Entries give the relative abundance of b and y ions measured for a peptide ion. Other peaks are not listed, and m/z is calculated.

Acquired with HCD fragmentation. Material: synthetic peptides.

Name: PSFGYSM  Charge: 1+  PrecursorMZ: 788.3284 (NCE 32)
150.06 190 y1
185.09 719 b2
237.09 999 y2
332.16 290 b3
389.18 839 b4
400.15 210 y3
552.25 340 b5
604.24 110 y5
639.28 150 b6

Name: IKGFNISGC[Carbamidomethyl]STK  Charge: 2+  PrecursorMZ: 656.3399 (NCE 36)
147.11 180 y1
242.19 160 b2
248.16 150 y2
299.21 60 b3
335.19 190 y3
495.22 190 y4
552.24 430 y5
560.32 100 b5
599.80 529 y11++
639.28 909 y6
673.40 40 b6
752.36 290 y7
866.40 390 y8
977.49 10 b9
1013.47 180 y9
1070.49 999 y10
1198.59 70 y11

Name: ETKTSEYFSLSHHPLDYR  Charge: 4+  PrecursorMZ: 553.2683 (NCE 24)
332.18 191 y5++
338.18 340 y2
379.86 42 y9+++
400.71 42 y6++
408.88 128 y10+++
453.21 21 y3
457.90 255 y11+++
469.24 85 y7++
512.25 106 y12+++
512.75 276 y8++
537.24 21 b9++
569.29 234 y9++
612.81 999 y10++
617.96 21 y15+++
624.96 85 b16+++
660.66 64 y16+++
663.35 128 y5
676.31 106 b6
686.34 446 y11++
694.34 21 y17+++
767.88 85 y12++
774.36 42 b13++
800.40 64 y6
839.38 128 b7

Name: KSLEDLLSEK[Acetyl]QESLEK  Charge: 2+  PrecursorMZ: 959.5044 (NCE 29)
147.11 180 y1
216.13 80 b2
276.16 210 y2
329.22 70 b3
389.24 110 y3
458.26 170 b4
476.27 360 y4
573.29 360 b5
593.32 20 b10++
605.31 190 y5
657.35 30 b11++
686.37 320 b6
721.87 30 b12++
733.37 170 y6
765.39 70 b13++
799.46 490 b7
886.49 140 b8
895.46 20 y15++
903.48 280 y7
1015.53 120 b9
1032.52 300 y8
1119.55 999 y9
1185.64 190 b10
1232.64 559 y10
1313.69 90 b11
1345.72 350 y11
1442.74 170 b12
1460.75 280 y12
1529.77 80 b13
1589.79 110 y13
1642.85 60 b14
1702.87 60 y14
1771.90 60 b15
1789.91 100 y15

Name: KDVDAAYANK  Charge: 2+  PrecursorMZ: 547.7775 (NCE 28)
147.11 196 y1
244.13 288 b2
261.16 247 y2
332.19 175 y3
343.20 124 b3
417.70 21 b8++
458.22 196 b4
495.26 154 y4
529.26 62 b5
566.29 134 y5
600.30 154 b6
637.33 340 y6
752.36 401 y7
763.36 257 b7
834.40 237 b8
851.43 484 y8
948.44 154 b9
966.45 999 y9

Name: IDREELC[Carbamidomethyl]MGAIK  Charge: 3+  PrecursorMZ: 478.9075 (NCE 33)
147.11 360 y1
229.12 30 b2
257.63 20 b4++
260.20 230 y2
322.16 80 b5++
331.23 80 y3
340.17 60 y6++
378.70 40 b6++
385.22 50 b3
388.26 549 y4
396.71 10 y7++
458.71 20 b7++
514.26 80 b4
519.30 529 y5
603.80 140 y10++
643.30 999 b5
661.32 619 y11++
679.33 440 y6
756.39 360 b6
792.41 60 y7
916.42 90 b7
1104.48 10 b9
1175.52 60 b10

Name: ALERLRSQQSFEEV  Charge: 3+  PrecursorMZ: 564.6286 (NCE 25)
118.09 260 y1
247.13 40 y2
541.81 30 b9++
585.32 90 b10++
658.86 280 b11++
723.38 739 b12++
787.90 999 b13++

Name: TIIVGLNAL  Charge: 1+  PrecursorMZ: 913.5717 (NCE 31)
215.14 799 b2
317.18 110 y3
328.22 999 b3
427.29 110 b4
484.31 440 b5
487.29 90 y5
586.36 220 y6
597.40 130 b6
782.48 260 b8

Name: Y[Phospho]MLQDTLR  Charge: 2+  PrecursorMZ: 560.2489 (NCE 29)
175.12 150 y1
288.20 60 y2
373.21 30 y6++
375.08 400 b2
389.25 140 y3
438.73 20 y7++
488.16 60 b3
504.28 440 y4
632.34 769 y5
745.42 999 y6
876.46 100 y7

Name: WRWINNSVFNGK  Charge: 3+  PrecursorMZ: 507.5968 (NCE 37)
147.11 260 y1
204.13 559 y2
233.13 40 y4++
318.18 539 y3
343.19 420 b2
378.70 40 b5++
465.25 999 y4
529.27 300 b3
564.31 350 y5
642.35 300 b4
651.35 210 y6
756.39 410 b5
765.39 70 y7
870.44 130 b6
879.43 40 y8
957.47 40 b7

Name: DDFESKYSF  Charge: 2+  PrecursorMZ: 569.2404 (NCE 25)
166.09 480 y1
231.06 509 b2
253.12 300 y2
378.13 260 b3
416.18 60 y3
454.21 589 y7++
486.70 40 b8++
507.17 150 b4
544.28 150 y4
594.20 70 b5
631.31 999 y5
722.30 80 b6
760.35 869 y6
885.36 240 b7
907.42 539 y7
972.39 330 b8